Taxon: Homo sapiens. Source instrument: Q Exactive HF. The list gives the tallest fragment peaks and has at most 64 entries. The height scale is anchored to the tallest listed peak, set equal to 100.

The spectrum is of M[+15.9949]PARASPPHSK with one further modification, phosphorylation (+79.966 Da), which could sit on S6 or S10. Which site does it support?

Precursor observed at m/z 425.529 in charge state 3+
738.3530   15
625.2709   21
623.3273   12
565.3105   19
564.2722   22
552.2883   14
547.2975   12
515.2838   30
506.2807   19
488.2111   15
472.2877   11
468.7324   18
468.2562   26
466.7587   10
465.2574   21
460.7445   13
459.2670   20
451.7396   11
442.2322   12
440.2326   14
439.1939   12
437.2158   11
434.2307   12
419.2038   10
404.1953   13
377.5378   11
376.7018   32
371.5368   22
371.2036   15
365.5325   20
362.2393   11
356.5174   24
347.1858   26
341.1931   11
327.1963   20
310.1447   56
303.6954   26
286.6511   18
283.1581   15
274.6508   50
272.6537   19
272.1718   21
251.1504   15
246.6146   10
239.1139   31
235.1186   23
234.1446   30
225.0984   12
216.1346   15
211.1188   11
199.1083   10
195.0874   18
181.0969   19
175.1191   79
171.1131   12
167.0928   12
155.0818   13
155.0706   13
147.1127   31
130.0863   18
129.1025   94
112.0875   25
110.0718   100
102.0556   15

S6 accounts for y2 at 234.1446, y4 at 468.2562 and y5 at 565.3105, which S10 cannot do. Position of the modification: S6. Written out: M[+15.9949]PARAS[+79.9663]PPHSK.

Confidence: 99%
Interpreted peaks: 110.0718 immonium H | 112.0875 immonium R-17 | 129.1025 y1-18 | 130.0863 y1-17 | 147.1127 y1 | 181.0969 b2-64 | 216.1346 y2-18 | 234.1446 y2 | 283.1581 y5^2 | 371.2036 y3 | 404.1953 precursor-64^3 | 419.2038 internal PPHS | 466.7587 y9-98^2 | 468.2562 y4 | 515.2838 y10-98^2 | 547.2975 y5-18 | 564.2722 y10^2 | 565.3105 y5